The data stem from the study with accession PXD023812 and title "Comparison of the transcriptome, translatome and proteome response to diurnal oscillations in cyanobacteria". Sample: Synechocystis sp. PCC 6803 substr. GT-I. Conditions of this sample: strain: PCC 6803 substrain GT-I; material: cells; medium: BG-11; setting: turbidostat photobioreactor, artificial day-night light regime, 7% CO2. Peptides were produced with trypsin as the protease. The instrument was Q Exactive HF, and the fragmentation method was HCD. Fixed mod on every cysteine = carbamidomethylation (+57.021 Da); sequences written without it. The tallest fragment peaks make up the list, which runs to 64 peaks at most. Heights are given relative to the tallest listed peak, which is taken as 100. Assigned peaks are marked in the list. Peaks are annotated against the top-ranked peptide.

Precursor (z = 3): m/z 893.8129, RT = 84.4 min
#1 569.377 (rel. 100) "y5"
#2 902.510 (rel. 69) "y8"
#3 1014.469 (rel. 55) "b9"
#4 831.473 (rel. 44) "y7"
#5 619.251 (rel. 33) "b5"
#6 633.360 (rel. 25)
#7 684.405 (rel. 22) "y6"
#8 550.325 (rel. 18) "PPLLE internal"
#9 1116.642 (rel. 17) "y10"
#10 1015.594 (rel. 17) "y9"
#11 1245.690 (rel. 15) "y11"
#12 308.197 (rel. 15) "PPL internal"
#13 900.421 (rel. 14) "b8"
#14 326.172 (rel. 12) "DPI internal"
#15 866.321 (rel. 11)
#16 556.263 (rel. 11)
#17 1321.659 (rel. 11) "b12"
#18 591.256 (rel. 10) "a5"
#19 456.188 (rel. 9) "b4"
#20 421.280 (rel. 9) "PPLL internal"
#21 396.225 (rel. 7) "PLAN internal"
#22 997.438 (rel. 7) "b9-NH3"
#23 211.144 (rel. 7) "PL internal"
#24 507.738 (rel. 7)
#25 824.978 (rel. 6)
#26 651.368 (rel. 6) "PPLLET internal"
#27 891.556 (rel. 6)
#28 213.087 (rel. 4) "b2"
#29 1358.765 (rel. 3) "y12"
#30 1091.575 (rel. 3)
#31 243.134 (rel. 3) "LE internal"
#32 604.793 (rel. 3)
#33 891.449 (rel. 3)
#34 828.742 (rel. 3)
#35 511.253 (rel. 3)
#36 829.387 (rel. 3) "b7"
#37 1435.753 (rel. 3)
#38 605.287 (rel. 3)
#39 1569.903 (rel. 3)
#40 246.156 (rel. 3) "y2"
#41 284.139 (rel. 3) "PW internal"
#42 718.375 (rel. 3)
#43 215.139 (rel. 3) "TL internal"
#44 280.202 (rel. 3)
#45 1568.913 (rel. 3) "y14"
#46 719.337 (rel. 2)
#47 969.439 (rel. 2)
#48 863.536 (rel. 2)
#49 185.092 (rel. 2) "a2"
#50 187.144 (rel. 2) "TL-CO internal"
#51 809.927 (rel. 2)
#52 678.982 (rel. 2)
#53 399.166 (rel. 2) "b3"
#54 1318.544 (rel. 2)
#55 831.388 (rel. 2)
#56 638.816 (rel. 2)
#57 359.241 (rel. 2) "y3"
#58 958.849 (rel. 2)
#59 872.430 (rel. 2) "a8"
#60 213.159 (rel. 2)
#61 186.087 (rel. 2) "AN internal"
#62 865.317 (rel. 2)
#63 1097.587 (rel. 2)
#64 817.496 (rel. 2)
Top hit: DPWGYPLANPPLLETLAFDPILAR, 98%
Molecular formula: C128H191N29O34 | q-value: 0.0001 | Order not fixed by the main ion series: D1-P2, P6-L7, P11-L12, P20-I21, A23-R24